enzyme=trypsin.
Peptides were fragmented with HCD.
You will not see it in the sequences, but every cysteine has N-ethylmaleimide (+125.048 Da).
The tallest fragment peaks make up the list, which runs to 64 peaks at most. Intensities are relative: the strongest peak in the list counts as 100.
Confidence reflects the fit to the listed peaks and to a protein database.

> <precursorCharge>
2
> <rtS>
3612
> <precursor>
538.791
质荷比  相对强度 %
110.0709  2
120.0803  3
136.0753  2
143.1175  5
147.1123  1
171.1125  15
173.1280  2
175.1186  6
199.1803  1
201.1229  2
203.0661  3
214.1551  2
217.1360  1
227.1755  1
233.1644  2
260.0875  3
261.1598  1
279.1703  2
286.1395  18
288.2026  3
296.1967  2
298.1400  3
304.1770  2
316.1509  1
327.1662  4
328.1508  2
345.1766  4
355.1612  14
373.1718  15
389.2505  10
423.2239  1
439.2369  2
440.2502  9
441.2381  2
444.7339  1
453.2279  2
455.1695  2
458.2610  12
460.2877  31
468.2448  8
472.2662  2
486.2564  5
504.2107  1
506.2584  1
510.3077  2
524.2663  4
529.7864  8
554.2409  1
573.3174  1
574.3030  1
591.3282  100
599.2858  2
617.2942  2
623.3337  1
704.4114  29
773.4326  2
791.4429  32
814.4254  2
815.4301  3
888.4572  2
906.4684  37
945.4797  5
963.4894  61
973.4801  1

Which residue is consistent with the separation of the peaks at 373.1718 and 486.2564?
The separation is 113.0846, consistent with leucine or isoleucine (L/I) at residue mass 113.0841.

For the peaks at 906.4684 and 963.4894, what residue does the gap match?
A residue mass of 57.0215, that of glycine (G), matches the observed gap of 57.0210.

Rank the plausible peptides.
LGDSIMATLR (very high)

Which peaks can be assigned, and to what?
591.3282 = y5 | 963.4894 = y9 | 906.4684 = y8 | 791.4429 = y7 | 460.2877 = y4 | 704.4114 = y6 | 286.1395 = b3 | 171.1125 = b2 | 373.1718 = b4 | 355.1612 = b4-H2O | 458.2610 = a5 | 389.2505 = y3 | 529.7864 = precursor-H2O^2+ | 468.2448 = b5-H2O | 175.1186 = y1 | 945.4797 = y9-H2O | 143.1175 = a2 | 486.2564 = b5 | 345.1766 = a4 | 288.2026 = y2 | 298.1400 = int. DSI-H2O | 203.0661 = int. DS | 260.0875 = int. GDS | 173.1280 = int. SI-CO | 888.4572 = y8-H2O | 201.1229 = int. SI | 617.2942 = b6 | 773.4326 = y7-H2O | 599.2858 = b6-H2O | 574.3030 = y5-NH3 | 316.1509 = int. DSI | 444.7339 = y8-H2O^2+ | 573.3174 = y5-H2O

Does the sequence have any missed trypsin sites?
No site was missed.